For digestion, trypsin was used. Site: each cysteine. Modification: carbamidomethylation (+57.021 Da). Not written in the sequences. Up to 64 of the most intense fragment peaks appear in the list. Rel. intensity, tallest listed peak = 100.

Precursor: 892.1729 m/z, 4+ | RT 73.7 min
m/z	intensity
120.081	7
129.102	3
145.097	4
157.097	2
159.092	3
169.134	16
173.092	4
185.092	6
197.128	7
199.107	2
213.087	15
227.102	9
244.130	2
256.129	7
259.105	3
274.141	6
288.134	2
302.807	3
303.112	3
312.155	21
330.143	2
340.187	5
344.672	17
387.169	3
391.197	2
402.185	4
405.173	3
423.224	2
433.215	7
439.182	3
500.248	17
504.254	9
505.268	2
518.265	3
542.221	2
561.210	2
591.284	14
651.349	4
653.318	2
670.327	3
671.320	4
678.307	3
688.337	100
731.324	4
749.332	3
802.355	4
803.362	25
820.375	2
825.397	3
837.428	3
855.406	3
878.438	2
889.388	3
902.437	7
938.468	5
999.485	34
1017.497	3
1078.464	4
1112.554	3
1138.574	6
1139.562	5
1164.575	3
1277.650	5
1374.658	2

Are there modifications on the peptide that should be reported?
None.

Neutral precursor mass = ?
3564.662 Da = 4 × (m/z − 1.00728).

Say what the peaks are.
688.337 -> y7+ | 999.485 -> y10+ | 803.362 -> y8+ | 312.155 -> internal PVD | 344.672 -> y7++ | 500.248 -> y10++ | 169.134 -> internal PV-CO | 213.087 -> internal PD | 591.284 -> y6+ | 504.254 -> y5+ | 227.102 -> internal PE | 120.081 -> Imm-F | 902.437 -> y9+ | 433.215 -> y4+ | 197.128 -> internal PV | 256.129 -> b3-H2O+ | 185.092 -> internal PS | 274.141 -> b3+ | 1138.574 -> y20++ | 340.187 -> internal PEI | 402.185 -> y8++ | 145.097 -> a2+ | 731.324 -> b7-H2O+ | 802.355 -> b8-H2O+ | 173.092 -> b2+ | 671.320 -> y7-NH3+ | 1078.464 -> b11+ | 387.169 -> b4-H2O+ | 259.105 -> internal SGN | 1112.554 -> y11+ | 159.092 -> Imm-W | 670.327 -> y7-H2O+ | 303.112 -> internal CAA | 518.265 -> b5+ | 749.332 -> b7+ | 439.182 -> internal PDPE | 405.173 -> b4+ | 889.388 -> b9-H2O+ | 288.134 -> internal TW | 244.130 -> internal KD | 1374.658 -> y13+ | 199.107 -> internal PE-CO | 330.143 -> internal ASGN | 820.375 -> b8+ | 391.197 -> internal FKD | 653.318 -> internal PDPEIT | 157.097 -> internal PS-CO

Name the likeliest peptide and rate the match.
TATMLCAASGNPDPEITWFKDFLPVDPSASNGR - confident

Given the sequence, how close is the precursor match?
We calculate m/z 892.1736, so the error is -0.8 ppm.

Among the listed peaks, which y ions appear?
y4, y5, y6, y7, y8, y9, y10, y11, y13 and y20.

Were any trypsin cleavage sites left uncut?
Missed sites: 1, after K20.